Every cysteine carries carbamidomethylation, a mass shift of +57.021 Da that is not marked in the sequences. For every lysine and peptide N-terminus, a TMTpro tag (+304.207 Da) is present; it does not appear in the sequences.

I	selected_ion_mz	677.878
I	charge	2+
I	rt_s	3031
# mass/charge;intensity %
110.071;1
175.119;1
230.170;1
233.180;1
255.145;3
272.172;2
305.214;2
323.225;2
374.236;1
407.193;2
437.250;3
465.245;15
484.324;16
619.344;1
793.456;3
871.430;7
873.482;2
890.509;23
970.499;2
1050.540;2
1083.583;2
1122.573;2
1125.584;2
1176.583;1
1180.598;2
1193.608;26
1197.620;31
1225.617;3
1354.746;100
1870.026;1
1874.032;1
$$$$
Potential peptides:
#1 CPPPDVLPR - 99%
Modifications: only the fixed ones
Elemental formula: C54[13C]7H100N14[15N]2O16S
Theoretical neutral mass: 1353.7399 Da
Share of listed intensity explained: 70%
From protein: G-protein-signaling modulator 1 (Gpsm1, Q9R080)
Organism: Rattus norvegicus
Measured neutral mass: 1353.741 Da
Residues whose order the peaks leave open: P3-D5
Matched peaks: 175.119 is y1; 255.145 is y2-NH3; 272.172 is y2; 305.214 is cleaved tag; 407.193 is internal PPPD; 437.250 is a1; 465.245 is b1; 484.324 is y4; 619.344 is internal PPPDVL; 793.456 is y7; 871.430 is b5; 873.482 is y8-NH3; 890.509 is y8; 970.499 is b6; 1083.583 is b7; 1354.746 is precursor

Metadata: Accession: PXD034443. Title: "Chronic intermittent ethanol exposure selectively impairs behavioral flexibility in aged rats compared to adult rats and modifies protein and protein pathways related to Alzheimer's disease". The sample material stems from Rattus norvegicus. Experimental condition: material: hippocampus; time: aged (70 weeks old at start); tmt mix: ethanol gavage and water gavage rats; fraction: 22. Enzyme: trypsin. MS used: Q Exactive HF.